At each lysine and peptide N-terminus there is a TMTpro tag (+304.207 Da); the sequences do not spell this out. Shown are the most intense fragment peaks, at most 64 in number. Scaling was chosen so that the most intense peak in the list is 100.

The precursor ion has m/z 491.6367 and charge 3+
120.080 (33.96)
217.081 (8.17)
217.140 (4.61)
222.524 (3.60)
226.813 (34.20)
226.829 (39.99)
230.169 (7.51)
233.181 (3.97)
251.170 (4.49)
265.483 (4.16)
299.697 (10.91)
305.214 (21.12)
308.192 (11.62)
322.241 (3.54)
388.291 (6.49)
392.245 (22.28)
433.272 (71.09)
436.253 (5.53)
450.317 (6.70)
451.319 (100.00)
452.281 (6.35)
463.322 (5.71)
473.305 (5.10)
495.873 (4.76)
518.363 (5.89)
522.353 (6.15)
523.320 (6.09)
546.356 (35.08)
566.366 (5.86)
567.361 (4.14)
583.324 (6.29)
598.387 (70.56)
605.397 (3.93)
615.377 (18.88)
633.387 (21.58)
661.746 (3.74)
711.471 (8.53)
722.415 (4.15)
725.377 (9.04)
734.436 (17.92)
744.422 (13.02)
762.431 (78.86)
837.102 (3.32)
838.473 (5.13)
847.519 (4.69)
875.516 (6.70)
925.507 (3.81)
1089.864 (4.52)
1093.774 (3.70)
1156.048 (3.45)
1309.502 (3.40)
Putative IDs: {"QISELFK": "99%"}
Mods: only the fixed ones | Calculated mass: 1471.8896 Da | Share of listed intensity explained: 68% | Bond coverage: 6 of 6 | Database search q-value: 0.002 | Organism: Bdellovibrio bacteriovorus | Measured neutral mass: 1471.888 Da
Ions assigned: y1 (451.319), y2 (598.387), y2++ (299.697), y3 (711.471), b1 (433.272), b2 (546.356), b3 (633.387), b4 (762.431), b5 (875.516), b3-H2O (615.377), b4-H2O (744.422), a2 (518.363), a3 (605.397), a4 (734.436), a5 (847.519), int SE (217.081), imm(F) (120.080), whole tag (305.214)

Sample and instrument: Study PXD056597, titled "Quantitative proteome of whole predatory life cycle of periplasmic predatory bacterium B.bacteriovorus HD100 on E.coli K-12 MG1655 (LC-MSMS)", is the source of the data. Sampled organism(s): Bdellovibrio bacteriovorus HD100. Cell pellets boiled in SDS/DTT, SP3 cleanup, trypsin digestion, TMTpro 18-plex labelling with pooled reference, high-pH reversed-phase prefractionation into 9 pools, nano-LC C18 DDA on Orbitrap with HCD. Experimental condition: strain: HD100 and K-12 MG1655; material: cell pellet; genotype: wild type; medium: Ca/HEPES buffer. The digest was prepared with trypsin. The mass spectrometer was Orbitrap Fusion Lumos.